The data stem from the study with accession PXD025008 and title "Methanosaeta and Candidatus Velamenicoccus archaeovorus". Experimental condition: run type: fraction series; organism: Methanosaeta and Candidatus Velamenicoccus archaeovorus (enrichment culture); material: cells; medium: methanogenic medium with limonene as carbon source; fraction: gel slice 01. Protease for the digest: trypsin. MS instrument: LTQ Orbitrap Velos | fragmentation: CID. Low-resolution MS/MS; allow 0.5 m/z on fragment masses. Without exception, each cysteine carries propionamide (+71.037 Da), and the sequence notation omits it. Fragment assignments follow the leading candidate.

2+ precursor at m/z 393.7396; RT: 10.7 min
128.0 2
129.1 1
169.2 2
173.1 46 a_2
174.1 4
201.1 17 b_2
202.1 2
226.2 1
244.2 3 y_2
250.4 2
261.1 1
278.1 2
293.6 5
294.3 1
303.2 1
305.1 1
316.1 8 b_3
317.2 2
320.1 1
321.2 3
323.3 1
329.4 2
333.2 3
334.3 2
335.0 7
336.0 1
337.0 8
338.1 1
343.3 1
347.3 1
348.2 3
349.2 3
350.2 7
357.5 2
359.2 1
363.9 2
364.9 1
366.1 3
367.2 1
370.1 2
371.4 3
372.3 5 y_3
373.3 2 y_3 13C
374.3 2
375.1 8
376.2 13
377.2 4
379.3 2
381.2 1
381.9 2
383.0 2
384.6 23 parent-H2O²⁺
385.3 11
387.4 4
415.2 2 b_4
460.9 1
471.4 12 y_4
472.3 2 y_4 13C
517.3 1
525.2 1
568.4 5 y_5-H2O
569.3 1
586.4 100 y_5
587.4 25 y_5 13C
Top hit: SIDVKPK, high, 99%
Formula: C35H63N9O11
Error: -0.1 ppm
Cleavages seen: 4 of 6
Precursor neutral mass: 785.465 Da
Order taken from the database: S1-I2, P6-K7